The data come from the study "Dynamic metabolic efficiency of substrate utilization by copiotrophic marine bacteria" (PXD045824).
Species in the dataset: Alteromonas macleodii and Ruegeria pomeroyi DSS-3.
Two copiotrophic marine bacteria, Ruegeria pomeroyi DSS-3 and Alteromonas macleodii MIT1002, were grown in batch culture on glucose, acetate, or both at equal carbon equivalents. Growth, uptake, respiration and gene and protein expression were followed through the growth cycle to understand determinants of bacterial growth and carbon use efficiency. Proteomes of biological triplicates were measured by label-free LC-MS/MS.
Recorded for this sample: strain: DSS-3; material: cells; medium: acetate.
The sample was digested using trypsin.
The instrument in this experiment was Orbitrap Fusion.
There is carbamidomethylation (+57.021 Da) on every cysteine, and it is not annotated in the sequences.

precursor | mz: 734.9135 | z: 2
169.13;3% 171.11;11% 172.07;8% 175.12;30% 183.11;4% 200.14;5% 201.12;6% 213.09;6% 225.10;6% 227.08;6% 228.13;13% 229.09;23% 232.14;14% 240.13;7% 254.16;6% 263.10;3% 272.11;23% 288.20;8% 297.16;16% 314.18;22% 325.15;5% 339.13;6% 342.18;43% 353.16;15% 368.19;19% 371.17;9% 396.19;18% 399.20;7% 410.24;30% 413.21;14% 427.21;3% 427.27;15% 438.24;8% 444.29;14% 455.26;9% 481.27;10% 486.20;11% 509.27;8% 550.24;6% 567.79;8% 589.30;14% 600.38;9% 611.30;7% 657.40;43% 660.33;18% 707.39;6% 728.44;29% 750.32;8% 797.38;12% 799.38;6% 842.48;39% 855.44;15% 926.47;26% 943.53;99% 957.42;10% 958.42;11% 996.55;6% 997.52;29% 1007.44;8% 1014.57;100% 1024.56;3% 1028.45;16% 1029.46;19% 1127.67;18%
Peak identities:
m/z 175.12: y1 +R
m/z 288.20: y2 +L
m/z 444.29: y4 +GV
m/z 600.38: y6 +GV
m/z 657.40: y7 +G
m/z 728.44: y8 +A
m/z 842.48: y9 +N
m/z 943.53: y10 +T
m/z 1014.57: y11 +A
m/z 171.11: b2 +IG
m/z 228.13: b3 +G
m/z 342.18: b4 +N
m/z 455.26: b5 +L
m/z 926.47: b11
m/z 427.27: y4-NH3
m/z 996.55: y11-H2O
m/z 325.15: b4-NH3
m/z 438.24: b5-NH3
m/z 509.27: b6-NH3
m/z 200.14: a3
m/z 314.18: a4
m/z 172.07: internal GN
m/z 229.09: internal GGN
Leading candidate: IGGNLATNAGGVGVLR - 0.99
PTMs: none
Mass error: -2.3 ppm
Matched intensity: 56%
Bond coverage: 13 of 15
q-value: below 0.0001
Protein match: Oxidoreductase, FAD-binding protein (SPO3067, Q5LNY6)
Position in protein: 144-159
Order not fixed by the main ion series: I1-G2, G13-V14